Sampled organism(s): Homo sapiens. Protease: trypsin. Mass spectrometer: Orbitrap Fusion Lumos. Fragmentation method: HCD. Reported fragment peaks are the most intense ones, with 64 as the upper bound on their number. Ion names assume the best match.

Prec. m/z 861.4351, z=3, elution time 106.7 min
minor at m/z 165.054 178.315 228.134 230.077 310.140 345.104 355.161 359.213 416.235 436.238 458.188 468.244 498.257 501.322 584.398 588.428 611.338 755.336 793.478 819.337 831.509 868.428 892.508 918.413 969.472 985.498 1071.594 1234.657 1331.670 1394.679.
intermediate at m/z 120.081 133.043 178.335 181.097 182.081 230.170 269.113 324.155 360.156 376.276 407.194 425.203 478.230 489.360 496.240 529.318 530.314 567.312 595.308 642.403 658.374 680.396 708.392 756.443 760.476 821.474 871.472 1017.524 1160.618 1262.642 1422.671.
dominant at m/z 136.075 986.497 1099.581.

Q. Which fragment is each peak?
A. 182.081 [y1]; 269.113 [y2]; 1160.618 [y11]; 359.213 [b1]; 416.235 [b2]; 529.318 [b3]; 642.403 [b4]; 756.443 [b5]; 871.472 [b6]; 986.497 [b7]; 1099.581 [b8]; 1262.642 [b9]; 1422.671 [b10]; 969.472 [b7-17]; 501.322 [a3]; 1071.594 [a8]; 1234.657 [a9]; 1394.679 [a10]; 228.134 [LN internal]; 230.077 [ND internal]; 324.155 [PPE internal]; 345.104 [NDD internal]; 425.203 [PPET internal]; 458.188 [LNDD internal]; 496.240 [PPETA internal]; 498.257 [PETAV internal]; 595.308 [PPETAV internal]; 611.338 [PETAVL internal]; 133.043 [imm(C(cam))]; 136.075 [imm(Y)]; 230.170 [tag ion]

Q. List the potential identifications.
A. (tmt)-EGILNDDIYC(cam)PPETAVLLASY, 0.99

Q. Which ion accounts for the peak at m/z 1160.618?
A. The identity of the m/z 1160.618 peak is y11: the last 11 residues (PPETAVLLASY), charge 1+.

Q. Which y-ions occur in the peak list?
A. y1, y2 and y11.